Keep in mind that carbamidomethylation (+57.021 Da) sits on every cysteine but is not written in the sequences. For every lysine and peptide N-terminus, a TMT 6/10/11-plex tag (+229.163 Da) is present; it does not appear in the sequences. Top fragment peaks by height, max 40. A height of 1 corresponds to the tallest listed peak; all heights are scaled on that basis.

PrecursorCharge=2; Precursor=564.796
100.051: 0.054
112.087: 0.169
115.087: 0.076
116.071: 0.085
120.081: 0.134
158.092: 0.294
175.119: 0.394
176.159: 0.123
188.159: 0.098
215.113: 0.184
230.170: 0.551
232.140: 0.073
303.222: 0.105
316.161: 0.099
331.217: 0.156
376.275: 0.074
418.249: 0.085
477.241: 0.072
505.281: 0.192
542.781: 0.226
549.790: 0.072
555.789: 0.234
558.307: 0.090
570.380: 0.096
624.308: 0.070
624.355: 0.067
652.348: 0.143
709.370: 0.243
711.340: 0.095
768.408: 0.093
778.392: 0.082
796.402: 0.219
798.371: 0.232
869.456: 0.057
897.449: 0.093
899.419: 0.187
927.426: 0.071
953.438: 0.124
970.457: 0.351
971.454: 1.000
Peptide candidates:
1) TSSFGSTGR, probability 0.99
PTMs: only the fixed ones
Calculated mass: 1127.5774 Da
Intensity explained: 60%
Bond coverage: 8 of 8
Protein match: Protein NDRG3 (NEMVEDRAFT_v1g247562, A7SUY2)
Protein's organism: Nematostella vectensis
Stretches of unproven order: none
Matched peaks: 112.087 immonium R-NH3, 120.081 immonium F, 158.092 y1-NH3, 175.119 y1, 215.113 y2-NH3, 230.170 intact tag, 232.140 y2, 303.222 a1, 316.161 y3-NH3, 331.217 b1, 418.249 b2, 477.241 y5, 505.281 b3, 555.789 precursor-H2O++, 624.308 y6, 624.355 a4, 652.348 b4, 709.370 b5, 711.340 y7, 768.408 a6, 778.392 b6-H2O, 796.402 b6, 798.371 y8, 869.456 a7, 897.449 b7

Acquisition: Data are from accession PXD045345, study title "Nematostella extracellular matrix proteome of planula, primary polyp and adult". The sample analysed here came from Nematostella vectensis. Recorded for this sample: material: decellularized mesoglea (extracellular matrix). The enzyme used for digestion was trypsin. Instrument for these spectra: Q Exactive.